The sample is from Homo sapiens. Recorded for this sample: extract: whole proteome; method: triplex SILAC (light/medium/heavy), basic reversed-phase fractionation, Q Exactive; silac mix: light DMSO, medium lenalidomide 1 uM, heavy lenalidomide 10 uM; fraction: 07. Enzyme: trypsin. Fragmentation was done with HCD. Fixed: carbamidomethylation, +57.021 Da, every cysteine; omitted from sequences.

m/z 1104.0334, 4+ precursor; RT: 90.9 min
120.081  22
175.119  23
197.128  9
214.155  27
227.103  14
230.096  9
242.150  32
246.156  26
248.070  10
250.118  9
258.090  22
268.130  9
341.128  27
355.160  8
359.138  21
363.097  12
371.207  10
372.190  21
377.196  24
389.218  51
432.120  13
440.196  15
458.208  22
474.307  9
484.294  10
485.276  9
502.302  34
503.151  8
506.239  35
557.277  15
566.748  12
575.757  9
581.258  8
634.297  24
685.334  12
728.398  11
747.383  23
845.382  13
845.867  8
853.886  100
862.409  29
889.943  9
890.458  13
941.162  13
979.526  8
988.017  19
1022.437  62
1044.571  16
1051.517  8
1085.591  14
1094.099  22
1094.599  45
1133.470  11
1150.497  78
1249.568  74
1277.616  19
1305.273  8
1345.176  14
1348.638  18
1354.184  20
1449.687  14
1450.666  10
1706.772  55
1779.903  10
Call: QIFLPEPEQPSRLQDPVLVSCDSAPCTVVQCDLQEMAR, 0.99
Molecular formula: C187H302N52O63S4 | Theoretical neutral mass: 4412.0909 Da | Intensity explained: 88% | Protein match: Integrin alpha-IIb (ITGA2B, P08514) | Position in protein: 891-928 | Protein's organism: Homo sapiens | Precursor neutral mass: 4412.104 Da | Residues the ladder does not order: Q1-I2, P5-E6, P7-V17, S20-A24, P25-C26
Fragment ions: 175.119: y1+, 246.156: y2+, 377.196: y3+, 506.239: y4+, 634.297: y5+, 747.383: y6+, 862.409: y7+, 1022.437: y8+, 1150.497: y9+, 575.757: y9++, 1249.568: y10+, 1348.638: y11+, 1449.687: y12+, 1706.772: y14+, 853.886: y14++, 242.150: b2+, 389.218: b3+, 502.302: b4+, 728.398: b6+, 988.017: b17++, 1044.571: b18++, 1094.099: b19++, 1354.184: b24++, 845.382: y7-NH3+, 1133.470: y9-NH3+, 566.748: y9-H2O++, 371.207: b3-H2O+, 372.190: b3-NH3+, 484.294: b4-H2O+, 485.276: b4-NH3+, 1085.591: b19-NH3++, 1345.176: b24-H2O++, 214.155: a2+, 474.307: a4+, 197.128: PV internal, 227.103: PE internal, 230.096: PC-CO internal, 248.070: SC internal, 258.090: PC internal, 341.128: PCT-H2O internal, 355.160: PEQ internal, 359.138: PCT internal, 363.097: SCD internal, 458.208: PCTV internal, 557.277: PCTVV internal, 581.258: PEPEQ internal, 685.334: PCTVVQ internal, 120.081: F immonium, 1094.599: b19++ iso1